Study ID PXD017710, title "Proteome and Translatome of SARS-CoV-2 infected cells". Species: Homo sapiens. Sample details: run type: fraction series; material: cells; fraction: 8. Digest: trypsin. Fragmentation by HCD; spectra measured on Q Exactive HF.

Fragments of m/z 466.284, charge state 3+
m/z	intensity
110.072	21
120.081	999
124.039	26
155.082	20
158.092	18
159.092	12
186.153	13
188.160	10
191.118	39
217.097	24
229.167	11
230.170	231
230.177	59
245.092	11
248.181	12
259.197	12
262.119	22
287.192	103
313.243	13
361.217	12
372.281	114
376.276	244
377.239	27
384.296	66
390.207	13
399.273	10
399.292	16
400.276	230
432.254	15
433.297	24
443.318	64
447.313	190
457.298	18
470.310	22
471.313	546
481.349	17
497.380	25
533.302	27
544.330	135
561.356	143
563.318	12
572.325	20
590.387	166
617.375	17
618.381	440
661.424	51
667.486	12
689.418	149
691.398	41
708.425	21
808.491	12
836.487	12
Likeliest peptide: (+229.16)-GIAFAFNAK(+229.16), probability 0.99
Mods: a TMT 6/10/11-plex tag on the N-terminus and a TMT 6/10/11-plex tag on K9
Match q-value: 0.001
Order not fixed by the main ion series: none
Annotated peaks: 376.276 [y1+], 447.313 [y2+], 561.356 [y3+], 708.425 [y4+], 287.192 [b1+], 400.276 [b2+], 471.313 [b3+], 618.381 [b4+], 689.418 [b5+], 836.487 [b6+], 544.330 [y3-NH3+], 691.398 [y4-NH3+], 259.197 [a1+], 372.281 [a2+], 443.318 [a3+], 590.387 [a4+], 661.424 [a5+], 808.491 [a6+], 262.119 [int(FN)], 120.081 [imm(F)], 230.170 [cleaved tag]